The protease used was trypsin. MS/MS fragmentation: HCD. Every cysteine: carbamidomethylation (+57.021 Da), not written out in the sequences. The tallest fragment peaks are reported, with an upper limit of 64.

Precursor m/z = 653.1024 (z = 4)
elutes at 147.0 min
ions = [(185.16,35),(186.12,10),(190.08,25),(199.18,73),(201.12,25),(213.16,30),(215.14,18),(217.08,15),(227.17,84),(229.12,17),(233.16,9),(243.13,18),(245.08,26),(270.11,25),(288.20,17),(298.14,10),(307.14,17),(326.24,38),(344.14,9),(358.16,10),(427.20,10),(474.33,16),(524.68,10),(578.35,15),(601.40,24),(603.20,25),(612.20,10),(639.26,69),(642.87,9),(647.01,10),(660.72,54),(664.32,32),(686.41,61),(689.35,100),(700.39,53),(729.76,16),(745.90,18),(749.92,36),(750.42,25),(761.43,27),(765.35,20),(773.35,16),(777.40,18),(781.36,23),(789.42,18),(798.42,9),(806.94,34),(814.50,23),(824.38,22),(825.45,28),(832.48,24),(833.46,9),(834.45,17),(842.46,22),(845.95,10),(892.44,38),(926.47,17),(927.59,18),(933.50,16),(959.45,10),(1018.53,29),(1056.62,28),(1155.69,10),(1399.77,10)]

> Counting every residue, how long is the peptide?
Residues: 23.

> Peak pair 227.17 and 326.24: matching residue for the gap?
The separation is 99.07, consistent with valine (V) at residue mass 99.07.

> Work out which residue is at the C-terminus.
That is lysine (K).

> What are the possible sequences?
LLVLEDENANVDEVELKPDTLIK (prob. 99%)

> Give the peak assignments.
199.18 is a2 | 227.17 is b2 | 326.24 is b3 | 344.14 is internal VDE | 358.16 is internal LED | 474.33 is y4 | 578.35 is y10^2+ | 642.87 is y11^2+ | 686.41 is y6 | 700.39 is y12^2+ | 749.92 is y13^2+ | 806.94 is y14^2+ | 814.50 is y7 | 833.46 is y15-H2O^2+ | 842.46 is y15^2+ | 926.47 is b8 | 927.59 is y8 | 1155.69 is y10 | 1399.77 is y12

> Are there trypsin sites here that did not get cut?
None present.

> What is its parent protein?
Cullin-1 (CUL1, Q13616), residues 648 to 670.